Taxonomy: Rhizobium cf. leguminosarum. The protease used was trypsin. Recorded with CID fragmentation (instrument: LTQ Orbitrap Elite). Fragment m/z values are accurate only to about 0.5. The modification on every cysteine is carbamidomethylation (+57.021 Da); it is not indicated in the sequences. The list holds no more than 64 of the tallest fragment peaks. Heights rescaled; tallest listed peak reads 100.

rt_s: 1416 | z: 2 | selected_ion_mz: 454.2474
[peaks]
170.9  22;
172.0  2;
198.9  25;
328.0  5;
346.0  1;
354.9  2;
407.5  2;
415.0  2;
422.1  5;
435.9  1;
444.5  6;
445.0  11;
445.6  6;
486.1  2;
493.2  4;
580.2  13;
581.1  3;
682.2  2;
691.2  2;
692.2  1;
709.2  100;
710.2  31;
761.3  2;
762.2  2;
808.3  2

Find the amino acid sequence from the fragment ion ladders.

Precursor: m/z 454.2474; charge: 2+; neutral mass: 906.480 Da.

y series read C-terminus first; origin at water plus a proton (19.018):
y? 422.1: +403.1 = residues left unassigned
y? 493.2: +71.1 = A
y? 580.2: +87.0 = S
y? 709.2: +129.0 = E
y? 808.3: +99.1 = V
Subtract the last y ion from the whole peptide (MH+): 99.2 = V

b-ion series, N-terminus onward, starting at 1.007 (a proton):
b2 198.9: +197.9 = a gap consistent with P + T, or V + V
b3 328.0: +129.1 = E
b4 415.0: +87.0 = S
b5 486.1: +71.1 = A
b7 761.3: +275.2 = a gap consistent with C(+57.02) + D, or F + K/Q, or K/Q + M(+15.99)
How far from the last b ion to MH+ minus water? 128.2 = K/Q

Combined: VVESA[gap 275.2](K/Q). These steps give only the mass of each gap.

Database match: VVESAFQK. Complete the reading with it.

FQ accounts for the 275.2 gap (calc. 275.127).
Total: 906.481 Da calculated, 906.480 Da from the precursor.

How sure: almost certain
Marked peaks:
709.2  y6
710.2  y6+i
198.9  b2
170.9  a2
580.2  y5
445.0  prec-18^2
328.0  b3
422.1  y3
493.2  y4
581.1  y5+i
808.3  y7
691.2  y6-18
415.0  b4
761.3  b7
486.1  b5